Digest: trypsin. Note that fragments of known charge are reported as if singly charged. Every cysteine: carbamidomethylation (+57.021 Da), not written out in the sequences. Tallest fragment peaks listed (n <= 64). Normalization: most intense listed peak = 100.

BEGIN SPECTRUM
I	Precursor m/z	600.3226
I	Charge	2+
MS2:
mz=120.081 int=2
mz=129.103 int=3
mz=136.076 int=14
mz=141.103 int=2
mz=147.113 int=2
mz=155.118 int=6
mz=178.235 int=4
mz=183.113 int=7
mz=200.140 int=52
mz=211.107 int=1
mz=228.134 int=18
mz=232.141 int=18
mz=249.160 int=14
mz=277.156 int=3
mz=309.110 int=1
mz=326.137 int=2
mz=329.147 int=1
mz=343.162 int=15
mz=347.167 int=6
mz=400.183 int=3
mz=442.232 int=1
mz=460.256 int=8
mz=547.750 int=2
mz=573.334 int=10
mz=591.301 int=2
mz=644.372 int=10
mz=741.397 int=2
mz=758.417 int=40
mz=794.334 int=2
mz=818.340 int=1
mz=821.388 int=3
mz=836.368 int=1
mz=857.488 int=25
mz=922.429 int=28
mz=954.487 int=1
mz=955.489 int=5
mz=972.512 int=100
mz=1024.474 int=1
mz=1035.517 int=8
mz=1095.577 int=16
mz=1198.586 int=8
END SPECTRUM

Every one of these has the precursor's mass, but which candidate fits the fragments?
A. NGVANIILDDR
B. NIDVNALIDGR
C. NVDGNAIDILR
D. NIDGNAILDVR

Result: B, NIDVNALIDGR. Matched b and y ions: 0 for A, 11 for B, 1 for C and 5 for D.

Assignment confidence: almost certain
Ion assignments:
m/z 972.512: y9+
m/z 200.140: a2+
m/z 758.417: y7+
m/z 857.488: y8+
m/z 232.141: y2+
m/z 228.134: b2+
m/z 343.162: b3+
m/z 573.334: y5+
m/z 644.372: y6+
m/z 460.256: y4+
m/z 347.167: y3+
m/z 955.489: y9-NH3+
m/z 400.183: DVNA internal
m/z 741.397: y7-NH3+
m/z 326.137: b3-NH3+
m/z 211.107: b2-NH3+
m/z 954.487: y9-H2O+
m/z 442.232: b4+
m/z 329.147: DVN internal